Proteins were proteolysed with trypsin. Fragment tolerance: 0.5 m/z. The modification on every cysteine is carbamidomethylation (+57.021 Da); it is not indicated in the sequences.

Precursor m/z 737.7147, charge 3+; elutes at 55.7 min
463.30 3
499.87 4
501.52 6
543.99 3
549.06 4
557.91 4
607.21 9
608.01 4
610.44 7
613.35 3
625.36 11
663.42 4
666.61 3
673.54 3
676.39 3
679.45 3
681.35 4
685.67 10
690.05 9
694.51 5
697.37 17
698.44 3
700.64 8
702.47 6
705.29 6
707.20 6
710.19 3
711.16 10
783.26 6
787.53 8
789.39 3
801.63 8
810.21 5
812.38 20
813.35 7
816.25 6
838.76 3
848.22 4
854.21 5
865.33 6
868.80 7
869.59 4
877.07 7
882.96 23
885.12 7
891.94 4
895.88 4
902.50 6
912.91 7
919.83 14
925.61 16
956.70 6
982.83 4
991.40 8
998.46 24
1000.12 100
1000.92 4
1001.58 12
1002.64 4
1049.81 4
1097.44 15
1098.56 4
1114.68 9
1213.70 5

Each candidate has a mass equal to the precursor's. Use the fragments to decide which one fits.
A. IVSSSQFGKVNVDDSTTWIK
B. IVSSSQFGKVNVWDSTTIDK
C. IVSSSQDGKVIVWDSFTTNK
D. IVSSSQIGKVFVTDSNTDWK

(C)

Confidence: 99%
Fragment ions: y4 (463.30), b11^2 (557.91), b12^2 (607.21), y5 (610.44), y6 (697.37), y6 13C (698.44), b13^2 (700.64), y7 (812.38), y7 13C (813.35), b9 (902.50), b17^2 (925.61), y8 (998.46), y18^2 (1000.12), b10 (1001.58), b10 13C (1002.64), y9 (1097.44), y9 13C (1098.56), b11 (1114.68), b12 (1213.70)